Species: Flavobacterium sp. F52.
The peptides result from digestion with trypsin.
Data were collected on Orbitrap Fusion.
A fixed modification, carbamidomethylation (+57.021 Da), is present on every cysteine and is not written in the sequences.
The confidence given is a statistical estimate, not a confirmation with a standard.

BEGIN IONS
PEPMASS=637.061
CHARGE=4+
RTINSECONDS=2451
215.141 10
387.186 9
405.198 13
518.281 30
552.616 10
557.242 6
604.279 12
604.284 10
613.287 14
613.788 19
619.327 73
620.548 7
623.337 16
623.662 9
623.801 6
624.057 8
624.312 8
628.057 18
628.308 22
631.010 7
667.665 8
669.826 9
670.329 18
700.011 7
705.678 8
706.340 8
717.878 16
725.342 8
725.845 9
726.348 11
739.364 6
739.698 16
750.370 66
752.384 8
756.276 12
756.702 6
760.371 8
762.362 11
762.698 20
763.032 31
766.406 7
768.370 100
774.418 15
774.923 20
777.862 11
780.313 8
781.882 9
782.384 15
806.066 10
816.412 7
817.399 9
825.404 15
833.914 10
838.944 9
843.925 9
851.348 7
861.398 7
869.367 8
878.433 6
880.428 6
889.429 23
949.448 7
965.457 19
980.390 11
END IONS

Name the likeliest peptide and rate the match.
EISTDHDAEIDKLISQMTLEEK
Confidence in the match: confident

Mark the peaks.
405.198 y3, 518.281 y4, 619.327 y5, 750.370 y6, 878.433 y7, 965.457 y8, 717.878 y12^2+, 774.418 y13^2+, 838.944 y14^2+, 705.678 y18^3+, 739.364 y19^3+, 768.370 y20^3+, 806.066 y21^3+, 869.367 b8, 387.186 y3-18, 861.398 y7-17, 780.313 b7-18, 851.348 b8-18, 980.390 b9-18, 725.342 b13-18^2+, 725.845 b13-17^2+, 781.882 b14-18^2+, 782.384 b14-17^2+, 825.404 b15-18^2+, 889.429 b16-18^2+, 215.141 a2, 726.348 b13-17^2+ isotope, 739.698 y19^3+ isotope, 774.923 y13^2+ isotope